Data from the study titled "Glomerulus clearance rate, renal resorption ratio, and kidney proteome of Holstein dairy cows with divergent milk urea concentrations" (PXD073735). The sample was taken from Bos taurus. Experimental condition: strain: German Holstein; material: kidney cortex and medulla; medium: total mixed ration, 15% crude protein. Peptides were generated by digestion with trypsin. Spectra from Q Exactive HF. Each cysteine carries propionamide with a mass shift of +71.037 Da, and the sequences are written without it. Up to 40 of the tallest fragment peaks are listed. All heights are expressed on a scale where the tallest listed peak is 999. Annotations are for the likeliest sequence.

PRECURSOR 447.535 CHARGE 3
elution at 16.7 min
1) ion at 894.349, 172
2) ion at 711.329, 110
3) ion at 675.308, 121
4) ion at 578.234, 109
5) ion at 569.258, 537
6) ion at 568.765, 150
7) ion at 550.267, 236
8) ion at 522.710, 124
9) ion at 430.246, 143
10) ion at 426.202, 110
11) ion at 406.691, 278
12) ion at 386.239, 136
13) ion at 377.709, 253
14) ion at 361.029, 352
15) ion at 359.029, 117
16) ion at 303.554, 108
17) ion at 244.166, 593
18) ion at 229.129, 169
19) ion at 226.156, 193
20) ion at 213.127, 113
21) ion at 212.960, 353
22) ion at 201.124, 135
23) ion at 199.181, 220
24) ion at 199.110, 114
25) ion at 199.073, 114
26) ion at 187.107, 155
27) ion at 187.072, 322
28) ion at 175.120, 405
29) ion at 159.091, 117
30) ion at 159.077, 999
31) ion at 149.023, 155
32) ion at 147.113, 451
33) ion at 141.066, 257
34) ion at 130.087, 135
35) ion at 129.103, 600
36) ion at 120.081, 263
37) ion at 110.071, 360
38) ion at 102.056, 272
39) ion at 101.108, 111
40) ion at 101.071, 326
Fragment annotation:
m/z 159.077: a(2)
m/z 129.103: y(1)-H2O
m/z 244.166: y(2)
m/z 569.258: y(10)-NH3^2
m/z 147.113: y(1)
m/z 110.071: immonium H
m/z 101.071: immonium Q
m/z 187.072: b(2)
m/z 406.691: y(7)^2
m/z 226.156: y(2)-H2O
m/z 568.765: y(10)-H2O^2
m/z 386.239: y(4)
m/z 130.087: y(1)-NH3
m/z 675.308: y(6)
m/z 101.108: immonium K
Likeliest peptide: DAQDVHCDAAPK
Confidence: 99%
Monoisotopic mass: 1339.5827 Da; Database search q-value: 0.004; Protein match: Biotinidase (BTD, A6QQ07); Position in protein: 356-367